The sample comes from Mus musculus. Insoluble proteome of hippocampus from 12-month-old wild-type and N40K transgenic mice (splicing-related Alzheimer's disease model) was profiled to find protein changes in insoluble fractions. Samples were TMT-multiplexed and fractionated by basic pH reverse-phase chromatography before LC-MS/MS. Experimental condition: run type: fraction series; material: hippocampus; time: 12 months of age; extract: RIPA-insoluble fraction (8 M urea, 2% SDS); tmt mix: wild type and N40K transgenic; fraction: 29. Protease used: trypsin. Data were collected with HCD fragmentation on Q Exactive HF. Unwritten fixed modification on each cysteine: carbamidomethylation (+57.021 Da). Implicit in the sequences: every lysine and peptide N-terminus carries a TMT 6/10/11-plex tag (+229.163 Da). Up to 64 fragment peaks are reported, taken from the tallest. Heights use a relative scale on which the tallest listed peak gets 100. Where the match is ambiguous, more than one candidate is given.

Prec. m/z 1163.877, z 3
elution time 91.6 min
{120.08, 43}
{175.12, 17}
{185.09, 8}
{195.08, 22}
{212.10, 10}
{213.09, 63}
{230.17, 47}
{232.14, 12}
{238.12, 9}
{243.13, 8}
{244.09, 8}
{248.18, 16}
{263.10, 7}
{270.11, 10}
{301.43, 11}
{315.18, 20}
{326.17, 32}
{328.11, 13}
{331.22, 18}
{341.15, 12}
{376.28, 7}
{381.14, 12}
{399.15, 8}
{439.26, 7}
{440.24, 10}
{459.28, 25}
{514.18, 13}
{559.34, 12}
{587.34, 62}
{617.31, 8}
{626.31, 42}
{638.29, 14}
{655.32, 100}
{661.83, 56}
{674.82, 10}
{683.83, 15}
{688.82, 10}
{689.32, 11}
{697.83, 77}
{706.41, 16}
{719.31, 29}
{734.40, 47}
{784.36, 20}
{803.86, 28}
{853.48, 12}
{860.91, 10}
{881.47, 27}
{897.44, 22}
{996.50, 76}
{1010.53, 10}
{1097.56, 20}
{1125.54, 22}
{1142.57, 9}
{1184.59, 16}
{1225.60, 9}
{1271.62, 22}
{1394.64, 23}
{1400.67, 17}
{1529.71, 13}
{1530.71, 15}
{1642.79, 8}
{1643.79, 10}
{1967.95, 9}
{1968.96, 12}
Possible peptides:
#1 TQQFFDEM[Oxidation]ADPDLLEESSSLLEPNEM[Oxidation]GR: probable, 90%
Modified residues: oxidation on M8 and oxidation on M26 | Molecular formula: C145[13C]4H230N35[15N]O56S2 | Monoisotopic mass: 3488.5802 Da | Share of listed intensity explained: 63% | Bonds covered: 10 of 27
Fragment ions: 120.08 is imm(F) | 175.12 is y1 | 230.17 is whole tag | 232.14 is y2 | 315.18 is y3-CH4SO | 326.17 is int(PDL) | 328.11 is int(DPD) | 331.22 is b1 | 341.15 is int(EPN) | 399.15 is int(ADPD) | 439.26 is int(PDLL) | 459.28 is b2 | 559.34 is a3 | 587.34 is b3 | 655.32 is y6-CH4SO | 706.41 is a4 | 719.31 is y6 | 734.40 is b4 | 784.36 is y7-CH4SO | 853.48 is a5 | 881.47 is b5 | 897.44 is y8-CH4SO | 996.50 is b6 | 1010.53 is y9-CH4SO | 1097.56 is y10-CH4SO | 1125.54 is b7 | 1184.59 is y11-CH4SO | 1271.62 is y12-CH4SO | 1394.64 is b10-CH4SO | 1400.67 is y13-CH4SO | 1529.71 is y14-CH4SO | 1530.71 is y14-CH4SO 13C | 1642.79 is y15-CH4SO | 1643.79 is y15-CH4SO 13C | 1967.95 is y18-CH4SO | 1968.96 is y18-CH4SO 13C